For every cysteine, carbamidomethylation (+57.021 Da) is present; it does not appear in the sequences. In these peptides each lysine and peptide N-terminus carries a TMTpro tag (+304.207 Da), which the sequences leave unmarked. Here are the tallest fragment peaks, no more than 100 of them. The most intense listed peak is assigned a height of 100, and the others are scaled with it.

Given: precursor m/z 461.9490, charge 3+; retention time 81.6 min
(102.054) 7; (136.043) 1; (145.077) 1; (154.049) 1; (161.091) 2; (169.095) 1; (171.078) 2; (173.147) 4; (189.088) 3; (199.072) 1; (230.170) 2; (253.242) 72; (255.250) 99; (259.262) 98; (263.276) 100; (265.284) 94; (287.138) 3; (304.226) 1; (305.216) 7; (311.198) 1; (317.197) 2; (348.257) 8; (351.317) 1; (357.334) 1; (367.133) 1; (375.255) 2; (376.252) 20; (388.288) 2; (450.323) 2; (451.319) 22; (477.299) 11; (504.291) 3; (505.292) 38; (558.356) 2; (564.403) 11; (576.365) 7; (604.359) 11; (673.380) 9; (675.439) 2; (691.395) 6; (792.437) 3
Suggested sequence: AEVSELK
Estimated confidence: 99%
Other candidates: none
Precursor mass error: -1.1 ppm; Backbone bonds with an ion: 6 of 6
Ions assigned: 451.319 [y1], 564.403 [y2], 376.252 [b1], 505.292 [b2], 604.359 [b3], 691.395 [b4], 675.439 [y3-H2O], 673.380 [b4-H2O], 348.257 [a1], 477.299 [a2], 576.365 [a3], 102.054 [Imm-E], 305.216 [whole tag]

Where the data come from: The sample was taken from Cricetulus griseus. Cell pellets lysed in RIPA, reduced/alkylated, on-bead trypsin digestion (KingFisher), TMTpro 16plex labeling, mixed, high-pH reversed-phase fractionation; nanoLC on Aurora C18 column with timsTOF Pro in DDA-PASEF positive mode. Sample conditions: run type: fraction series; strain: CHO-K1 GS; material: cells; extract: tryptic peptides, high pH reversed-phase fraction; fraction: fraction 2. Proteolysis: trypsin. Instrument: timsTOF Pro.